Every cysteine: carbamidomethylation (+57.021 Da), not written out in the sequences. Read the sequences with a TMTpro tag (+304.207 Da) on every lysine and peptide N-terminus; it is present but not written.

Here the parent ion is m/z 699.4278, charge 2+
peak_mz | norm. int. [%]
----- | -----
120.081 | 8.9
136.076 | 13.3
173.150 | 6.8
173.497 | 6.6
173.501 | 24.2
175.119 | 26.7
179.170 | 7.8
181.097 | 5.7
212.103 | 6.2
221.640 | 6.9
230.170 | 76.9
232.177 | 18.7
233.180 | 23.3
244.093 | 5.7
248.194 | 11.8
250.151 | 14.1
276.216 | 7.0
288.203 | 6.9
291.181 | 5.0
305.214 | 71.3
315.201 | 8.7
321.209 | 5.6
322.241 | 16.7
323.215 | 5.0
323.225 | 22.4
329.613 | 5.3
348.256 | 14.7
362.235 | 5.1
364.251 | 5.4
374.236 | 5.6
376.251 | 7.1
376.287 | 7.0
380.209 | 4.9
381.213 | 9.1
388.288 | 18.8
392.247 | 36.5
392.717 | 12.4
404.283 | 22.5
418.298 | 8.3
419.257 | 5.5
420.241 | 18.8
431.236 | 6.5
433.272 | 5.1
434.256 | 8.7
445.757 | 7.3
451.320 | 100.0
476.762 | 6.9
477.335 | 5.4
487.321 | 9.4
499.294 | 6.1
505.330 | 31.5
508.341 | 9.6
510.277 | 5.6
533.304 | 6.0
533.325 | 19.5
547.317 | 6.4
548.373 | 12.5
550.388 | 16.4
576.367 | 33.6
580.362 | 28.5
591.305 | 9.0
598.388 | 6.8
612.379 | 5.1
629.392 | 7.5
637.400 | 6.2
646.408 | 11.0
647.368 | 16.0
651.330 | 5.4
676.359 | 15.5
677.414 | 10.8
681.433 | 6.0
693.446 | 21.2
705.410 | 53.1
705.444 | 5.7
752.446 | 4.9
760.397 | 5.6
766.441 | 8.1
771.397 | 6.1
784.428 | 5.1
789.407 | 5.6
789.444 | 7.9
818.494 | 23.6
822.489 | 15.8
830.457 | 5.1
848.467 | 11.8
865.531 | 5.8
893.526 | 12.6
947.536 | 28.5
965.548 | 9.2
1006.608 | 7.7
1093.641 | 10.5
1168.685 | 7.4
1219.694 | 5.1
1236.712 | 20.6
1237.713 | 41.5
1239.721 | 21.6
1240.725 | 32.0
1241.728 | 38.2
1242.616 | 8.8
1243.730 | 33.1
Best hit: SLAEIEK
How sure: 60%
Other possibilities: SLAELEK - 35%
The sequence fits with Ile and with Leu.
Precursor neutral mass: 1396.841 Da
Peak identities under the best match: cleaved tag 305.214 | a1 364.251 | b1 392.247 | y1 451.320 | a2 477.335 | b2-H2O 487.321 | b2 505.330 | a3 548.373 | b3 576.367 | y2 580.362 | a4 677.414 | y3 693.446 | b4 705.410 | b5 818.494 | y4 822.489 | y5 893.526 | b6 947.536 | y6 1006.608

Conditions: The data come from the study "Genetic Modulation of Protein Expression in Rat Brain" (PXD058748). This sample is of Rattus norvegicus origin. Recorded for this sample: material: whole brain. The protein sample was treated with trypsin for digestion. Spectra from Orbitrap Fusion, fragmentation method HCD.